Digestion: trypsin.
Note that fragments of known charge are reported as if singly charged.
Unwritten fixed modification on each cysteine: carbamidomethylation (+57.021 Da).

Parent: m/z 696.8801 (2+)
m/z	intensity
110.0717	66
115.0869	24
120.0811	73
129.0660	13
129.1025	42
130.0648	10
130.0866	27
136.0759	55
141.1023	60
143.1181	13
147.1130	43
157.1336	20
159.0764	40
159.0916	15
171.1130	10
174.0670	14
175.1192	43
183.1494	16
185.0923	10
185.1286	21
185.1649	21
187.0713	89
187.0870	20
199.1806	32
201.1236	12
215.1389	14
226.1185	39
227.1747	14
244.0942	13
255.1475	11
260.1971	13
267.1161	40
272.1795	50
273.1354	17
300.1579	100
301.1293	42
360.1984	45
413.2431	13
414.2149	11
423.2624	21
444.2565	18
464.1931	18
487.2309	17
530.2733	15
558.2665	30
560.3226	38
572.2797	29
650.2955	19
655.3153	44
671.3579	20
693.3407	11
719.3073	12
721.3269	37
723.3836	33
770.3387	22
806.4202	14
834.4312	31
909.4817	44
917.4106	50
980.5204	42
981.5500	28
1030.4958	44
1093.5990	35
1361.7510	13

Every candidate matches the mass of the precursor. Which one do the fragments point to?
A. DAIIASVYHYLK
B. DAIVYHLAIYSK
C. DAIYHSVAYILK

Answer: A

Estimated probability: 99%
Ions assigned: H immonium = 110.0717 | y1-H2O = 129.1025 | y1-NH3 = 130.0866 | Y immonium = 136.0759 | y1 = 147.1130 | a2 = 159.0764 | b2 = 187.0713 | y2 = 260.1971 | b3 = 300.1579 | b4 = 413.2431 | internal HYL = 414.2149 | y3 = 423.2624 | internal YHY = 464.1931 | internal SVYH = 487.2309 | y4 = 560.3226 | y5 = 723.3836 | y7 = 909.4817 | y8 = 980.5204 | y9 = 1093.5990